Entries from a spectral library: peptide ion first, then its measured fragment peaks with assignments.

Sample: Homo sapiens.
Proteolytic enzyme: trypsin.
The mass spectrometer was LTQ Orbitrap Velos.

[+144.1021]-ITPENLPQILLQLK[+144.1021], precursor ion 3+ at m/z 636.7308
{110.071, 14}
{120.081, 9}
{136.076, 4}
{145.108, 11}
{163.118, 17}
{197.128, 4}
{198.124, 9} <internal-PQ-28>
{199.108, 4} <internal-TP>
{199.180, 9} <internal-IL-28>
{213.087, 4}
{226.119, 91} <internal-PQ>
{227.175, 8} <internal-IL>
{228.183, 6}
{242.149, 8} <internal-QI>
{257.679, 4}
{258.194, 4} <b1>
{291.215, 63} <y1>
{311.206, 5}
{339.202, 13} <internal-LPQ>
{341.146, 6} <internal-PEN>
{359.242, 7} <b2>
{390.283, 7}
{404.299, 53} <y2>
{406.733, 7}
{426.232, 4}
{429.089, 48}
{442.193, 6} <internal-TPEN>
{444.259, 11}
{444.441, 5}
{444.518, 7}
{452.287, 9} <internal-LPQI>
{455.268, 3}
{490.357, 4}
{514.347, 18} <y3-18>
{515.330, 41} <y3-17>
{531.360, 4}
{532.358, 30} <y3>
{539.328, 4}
{540.357, 3} <y8-17^2+>
{548.867, 4} <y8^2+>
{552.270, 6}
{555.282, 4}
{559.786, 4}
{560.395, 5}
{573.299, 12}
{575.831, 9}
{585.338, 19} <b4>
{586.328, 6}
{624.606, 6}
{645.443, 53} <y4>
{671.393, 4}
{698.386, 5}
{699.380, 83} <b5>
{718.442, 5} <y11-17^2+>
{747.383, 3}
{758.527, 38} <y5>
{784.478, 10}
{794.453, 5} <b6-18>
{810.476, 4}
{812.464, 100} <b6>
{832.133, 6}
{871.609, 18} <y6>
{872.600, 6}
{1037.586, 6} <b8>
Certainty: firm